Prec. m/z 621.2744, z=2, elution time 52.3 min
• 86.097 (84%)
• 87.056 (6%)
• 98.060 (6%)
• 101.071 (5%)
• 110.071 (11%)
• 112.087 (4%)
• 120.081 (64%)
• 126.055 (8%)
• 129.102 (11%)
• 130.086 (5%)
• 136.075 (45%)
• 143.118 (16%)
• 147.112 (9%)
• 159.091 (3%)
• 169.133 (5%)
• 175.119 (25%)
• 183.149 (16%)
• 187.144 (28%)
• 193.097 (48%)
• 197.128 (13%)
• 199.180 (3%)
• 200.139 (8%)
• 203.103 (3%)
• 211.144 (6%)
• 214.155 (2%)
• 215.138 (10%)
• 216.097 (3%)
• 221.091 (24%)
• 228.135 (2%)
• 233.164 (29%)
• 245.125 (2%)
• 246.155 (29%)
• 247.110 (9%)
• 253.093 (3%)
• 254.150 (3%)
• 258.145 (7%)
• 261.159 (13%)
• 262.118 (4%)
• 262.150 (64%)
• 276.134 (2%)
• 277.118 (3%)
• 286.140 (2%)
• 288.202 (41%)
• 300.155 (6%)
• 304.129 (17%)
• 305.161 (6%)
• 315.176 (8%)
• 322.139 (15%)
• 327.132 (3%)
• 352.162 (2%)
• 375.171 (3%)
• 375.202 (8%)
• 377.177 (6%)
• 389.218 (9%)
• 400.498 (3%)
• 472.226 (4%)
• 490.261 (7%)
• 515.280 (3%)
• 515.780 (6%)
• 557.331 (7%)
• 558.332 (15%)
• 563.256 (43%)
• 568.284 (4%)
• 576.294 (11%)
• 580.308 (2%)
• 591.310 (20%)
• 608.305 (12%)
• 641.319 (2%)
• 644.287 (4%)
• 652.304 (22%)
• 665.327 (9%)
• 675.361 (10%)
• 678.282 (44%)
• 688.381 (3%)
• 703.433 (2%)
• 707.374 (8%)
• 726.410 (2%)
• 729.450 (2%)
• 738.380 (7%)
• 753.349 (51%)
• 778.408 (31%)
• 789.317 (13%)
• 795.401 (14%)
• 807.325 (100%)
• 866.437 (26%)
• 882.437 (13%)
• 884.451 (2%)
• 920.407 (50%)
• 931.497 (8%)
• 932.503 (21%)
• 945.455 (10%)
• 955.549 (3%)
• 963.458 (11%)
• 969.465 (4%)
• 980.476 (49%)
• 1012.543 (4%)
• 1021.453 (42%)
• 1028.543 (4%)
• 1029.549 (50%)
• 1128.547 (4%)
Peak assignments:
175.12 y1
262.15 y2
377.18 y3
563.26 y4
678.28 y5
807.33 y6
920.41 y7
1021.45 y8
221.09 b2
322.14 b3
245.13 y2-NH3
789.32 y6-H2O
304.13 b3-H2O
193.10 a2
187.14 internal TL-CO
197.13 internal TL-H2O
215.14 internal TL
86.10 imm(L/I)
112.09 imm(R-NH3)
136.08 imm(Y)
159.09 imm(W)
Putative peptide: GYTLEDWDSR (confidence 99%)
PTMs: none
Molecular formula: C54H76N14O20
Matched intensity: 44%
Cleavages seen: 8 of 9
Organism: Schistosoma mansoni
Neutral mass: 1240.534 Da
Order not fixed by the main ion series: G1-Y2
Likely interfering peptide: LFNLTYQDAR, 2+, precursor 620.82. Ions: y2 246.16, b2 261.16, b3 375.20, y5 652.30, y6 753.35, y7 866.44, y8 980.48

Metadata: The material is from Schistosoma mansoni. Protease: trypsin. The experiment used Q Exactive HF as its mass spectrometer.